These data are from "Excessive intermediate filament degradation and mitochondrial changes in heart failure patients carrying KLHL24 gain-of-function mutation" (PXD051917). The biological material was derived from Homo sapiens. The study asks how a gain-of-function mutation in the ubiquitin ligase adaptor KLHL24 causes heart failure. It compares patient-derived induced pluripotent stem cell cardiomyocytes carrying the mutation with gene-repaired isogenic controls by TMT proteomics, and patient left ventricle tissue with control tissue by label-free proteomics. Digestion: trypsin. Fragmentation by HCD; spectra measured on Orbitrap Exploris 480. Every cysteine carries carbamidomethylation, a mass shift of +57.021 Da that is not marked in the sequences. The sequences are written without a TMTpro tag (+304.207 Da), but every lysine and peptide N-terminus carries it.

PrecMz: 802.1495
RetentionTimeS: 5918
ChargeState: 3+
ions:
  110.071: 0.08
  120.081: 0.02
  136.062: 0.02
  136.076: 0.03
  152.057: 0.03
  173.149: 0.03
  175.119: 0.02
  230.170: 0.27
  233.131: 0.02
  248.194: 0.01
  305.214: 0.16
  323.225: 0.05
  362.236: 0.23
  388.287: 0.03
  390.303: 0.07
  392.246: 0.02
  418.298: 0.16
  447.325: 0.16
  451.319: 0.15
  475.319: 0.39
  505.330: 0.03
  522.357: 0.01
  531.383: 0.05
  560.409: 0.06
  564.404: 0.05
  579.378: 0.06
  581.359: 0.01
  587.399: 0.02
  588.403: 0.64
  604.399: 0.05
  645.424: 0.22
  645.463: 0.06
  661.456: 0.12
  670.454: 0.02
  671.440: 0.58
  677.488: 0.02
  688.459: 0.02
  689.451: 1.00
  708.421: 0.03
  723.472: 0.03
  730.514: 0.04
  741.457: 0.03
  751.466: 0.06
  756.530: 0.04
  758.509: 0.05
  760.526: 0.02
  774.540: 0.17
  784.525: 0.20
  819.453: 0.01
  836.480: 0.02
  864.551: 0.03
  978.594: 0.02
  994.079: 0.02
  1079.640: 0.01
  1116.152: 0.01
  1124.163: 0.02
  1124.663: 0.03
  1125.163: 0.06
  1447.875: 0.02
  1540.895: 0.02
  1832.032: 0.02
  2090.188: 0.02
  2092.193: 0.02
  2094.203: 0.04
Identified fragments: 451.319 y1 +K | 522.357 y2 +A | 579.378 y3 +G | 708.421 y4 +E | 836.480 y5 +Q | 1540.895 y9 | 994.079 y13++ | 418.298 b1 +I | 531.383 b2 +L | 588.403 b3 +G | 751.466 b4 +Y | 864.551 b5 +I | 978.594 b6 +N | 1079.640 b7 +T | 505.330 y2-NH3 | 819.453 y5-NH3 | 390.303 a1 | 560.409 a3 | 723.472 a4 | 136.076 imm. Y | 305.214 intact tag
Sequences that fit:
1. ILGYINTGKQEGAK (prob. 99%)
Modified residues: only the fixed ones
Chemical formula: C90[13C]21H185N21[15N]6O30
Monoisotopic mass: 2403.4307 Da
Precursor mass error: -1.7 ppm
Species: Homo sapiens
Residues whose order the peaks leave open: G8-K9